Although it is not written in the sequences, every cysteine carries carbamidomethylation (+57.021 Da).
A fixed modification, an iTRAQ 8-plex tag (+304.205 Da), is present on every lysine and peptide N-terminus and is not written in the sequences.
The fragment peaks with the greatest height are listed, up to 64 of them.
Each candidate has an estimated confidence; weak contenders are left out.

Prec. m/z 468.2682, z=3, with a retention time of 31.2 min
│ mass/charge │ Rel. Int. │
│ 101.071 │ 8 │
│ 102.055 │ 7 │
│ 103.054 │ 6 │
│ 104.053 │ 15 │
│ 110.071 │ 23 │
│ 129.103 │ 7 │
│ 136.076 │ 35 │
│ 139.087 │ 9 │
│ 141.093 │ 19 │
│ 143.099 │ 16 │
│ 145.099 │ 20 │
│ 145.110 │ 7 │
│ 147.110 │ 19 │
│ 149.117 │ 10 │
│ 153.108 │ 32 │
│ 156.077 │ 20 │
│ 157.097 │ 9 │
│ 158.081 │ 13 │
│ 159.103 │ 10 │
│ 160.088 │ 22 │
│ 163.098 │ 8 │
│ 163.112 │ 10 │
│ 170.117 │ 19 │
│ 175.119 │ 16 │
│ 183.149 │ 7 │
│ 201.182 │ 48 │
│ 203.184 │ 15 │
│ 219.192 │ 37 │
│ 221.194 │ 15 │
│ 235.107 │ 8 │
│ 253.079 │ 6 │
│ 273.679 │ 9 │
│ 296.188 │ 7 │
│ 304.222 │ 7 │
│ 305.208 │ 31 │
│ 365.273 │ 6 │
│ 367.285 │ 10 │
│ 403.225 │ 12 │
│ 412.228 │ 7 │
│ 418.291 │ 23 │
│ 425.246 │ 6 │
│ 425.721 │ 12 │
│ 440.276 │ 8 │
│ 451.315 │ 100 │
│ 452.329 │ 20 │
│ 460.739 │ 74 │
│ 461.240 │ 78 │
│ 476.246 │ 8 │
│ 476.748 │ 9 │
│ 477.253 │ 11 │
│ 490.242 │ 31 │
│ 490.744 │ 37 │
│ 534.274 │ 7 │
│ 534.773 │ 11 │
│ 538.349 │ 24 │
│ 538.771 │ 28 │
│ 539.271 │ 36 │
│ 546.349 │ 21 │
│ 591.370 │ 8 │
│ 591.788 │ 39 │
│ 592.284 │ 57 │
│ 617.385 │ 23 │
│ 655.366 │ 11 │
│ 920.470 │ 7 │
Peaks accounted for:
imm M	104.053
tag ion	305.208
b1	418.291
y1	451.315
b2	546.349
y3-CH4SO	591.370
b3	617.385
y3	655.366
Top candidate: LQAMGM(ox)K (very likely, 95%)
PTMs: oxidation on M6 | Theoretical neutral mass: 1401.7934 Da | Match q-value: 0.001 | Precursor neutral mass: 1401.783 Da | Peptide ends: one end was not made by the enzyme | Order not shown by the fragments: G5-M6

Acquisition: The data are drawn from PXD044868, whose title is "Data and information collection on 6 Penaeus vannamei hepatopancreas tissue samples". The sample under study is from Penaeus vannamei. Recorded for this sample: material: hepatopancreas; treatment: white spot syndrome virus infection; time: 12 h post infection. The protein sample was treated with trypsin for digestion. Instrument for these spectra: Q Exactive HF.